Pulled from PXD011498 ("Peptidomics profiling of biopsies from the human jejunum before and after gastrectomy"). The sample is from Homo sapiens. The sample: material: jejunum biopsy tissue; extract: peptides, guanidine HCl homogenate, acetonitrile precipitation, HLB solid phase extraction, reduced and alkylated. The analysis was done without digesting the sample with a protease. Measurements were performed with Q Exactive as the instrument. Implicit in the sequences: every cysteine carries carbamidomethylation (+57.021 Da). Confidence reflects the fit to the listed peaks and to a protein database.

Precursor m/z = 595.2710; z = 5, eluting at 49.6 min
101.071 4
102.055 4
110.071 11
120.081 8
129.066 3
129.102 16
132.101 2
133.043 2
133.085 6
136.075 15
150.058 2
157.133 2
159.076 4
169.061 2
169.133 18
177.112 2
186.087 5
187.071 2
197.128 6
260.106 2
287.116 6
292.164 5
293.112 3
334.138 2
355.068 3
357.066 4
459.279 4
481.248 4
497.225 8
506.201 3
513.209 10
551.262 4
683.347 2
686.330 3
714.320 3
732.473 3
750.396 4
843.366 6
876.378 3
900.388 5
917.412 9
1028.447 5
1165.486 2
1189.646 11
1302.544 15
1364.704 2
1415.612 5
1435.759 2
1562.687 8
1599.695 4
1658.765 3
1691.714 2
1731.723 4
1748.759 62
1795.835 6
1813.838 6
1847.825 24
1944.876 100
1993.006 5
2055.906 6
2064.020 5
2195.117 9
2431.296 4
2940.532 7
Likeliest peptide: YKVCYEGQPVGEFIHCLQNHPEHM (0.99)
PTMs: only the fixed ones; Theoretical neutral mass: 2971.3204 Da; Precursor mass error: -0.6 ppm; Intensity explained: 71%; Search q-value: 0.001; Taxon: Homo sapiens; Order not fixed by the main ion series: Y1-K2, V3-C4, G11-E12, C16-H20, P21-E22
Fragment matches: 150.058: y1+, 287.116: y2+, 513.209: y4+, 1165.486: y9+, 1302.544: y10+, 1415.612: y11+, 1562.687: y12+, 1748.759: y14+, 1847.825: y15+, 1944.876: y16+, 292.164: b2+, 551.262: b4+, 714.320: b5+, 843.366: b6+, 900.388: b7+, 1028.447: b8+, 1731.723: y14-NH3+, 2055.906: y17-NH3+, 686.330: a5+, 159.076: EG-CO internal, 169.061: EG-H2O internal, 169.133: PV-CO internal, 186.087: GQ internal, 187.071: EG internal, 197.128: PV internal, 260.106: VC internal, 293.112: YE internal, 334.138: GEF internal, 101.071: Imm-Q, 102.055: Imm-E, 110.071: Imm-H, 120.081: Imm-F, 133.043: Imm-C(cam), 136.075: Imm-Y